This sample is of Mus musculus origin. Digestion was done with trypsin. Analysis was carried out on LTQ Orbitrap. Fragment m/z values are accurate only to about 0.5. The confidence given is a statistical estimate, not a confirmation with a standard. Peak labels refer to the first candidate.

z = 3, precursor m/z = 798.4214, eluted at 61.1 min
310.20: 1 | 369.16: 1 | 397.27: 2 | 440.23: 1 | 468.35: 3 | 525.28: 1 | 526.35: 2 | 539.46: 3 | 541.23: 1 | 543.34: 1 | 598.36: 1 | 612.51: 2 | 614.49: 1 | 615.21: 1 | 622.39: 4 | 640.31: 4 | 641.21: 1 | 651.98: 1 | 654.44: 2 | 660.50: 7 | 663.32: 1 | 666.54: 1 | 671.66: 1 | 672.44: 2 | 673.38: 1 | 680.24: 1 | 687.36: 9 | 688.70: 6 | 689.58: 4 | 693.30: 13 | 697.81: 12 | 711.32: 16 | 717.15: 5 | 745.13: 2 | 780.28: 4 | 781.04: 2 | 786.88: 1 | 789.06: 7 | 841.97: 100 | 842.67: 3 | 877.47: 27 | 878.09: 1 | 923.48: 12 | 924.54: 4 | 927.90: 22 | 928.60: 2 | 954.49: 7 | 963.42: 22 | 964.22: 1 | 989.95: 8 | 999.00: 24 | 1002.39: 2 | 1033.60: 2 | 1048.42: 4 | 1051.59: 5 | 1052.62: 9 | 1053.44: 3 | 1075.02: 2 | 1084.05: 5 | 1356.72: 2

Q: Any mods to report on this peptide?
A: Yes. Reportable: a heavy SILAC label on R15 and a heavy SILAC label on R22.

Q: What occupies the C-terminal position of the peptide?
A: R, arginine.

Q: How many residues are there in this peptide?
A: 22 amino acid residues.

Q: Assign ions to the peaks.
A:
- b_5+, 468.35
- b_6+, 539.46
- b_7-H2O+, 622.39
- b_7+, 640.31
- b_7+ M+1, 641.21
- y_5-NH3+, 654.44
- y_11++, 687.36
- b_8-H2O+ or y_19-H2O+++, 693.30
- b_8+, 711.32
- y_14++, 841.97
- y_15++, 877.47
- y_16++, 927.90
- y_17-H2O++, 954.49
- y_17++, 963.42
- y_18-H2O++, 989.95
- y_18++, 999.00
- y_19++, 1048.42
- y_20++, 1084.05

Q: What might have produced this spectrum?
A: LLAVAATAPPDAPNR[+6.0201]EEVFDER[+6.0201] (99%)

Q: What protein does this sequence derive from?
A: Vinculin (Vcl, Q64727), residues 608 to 629.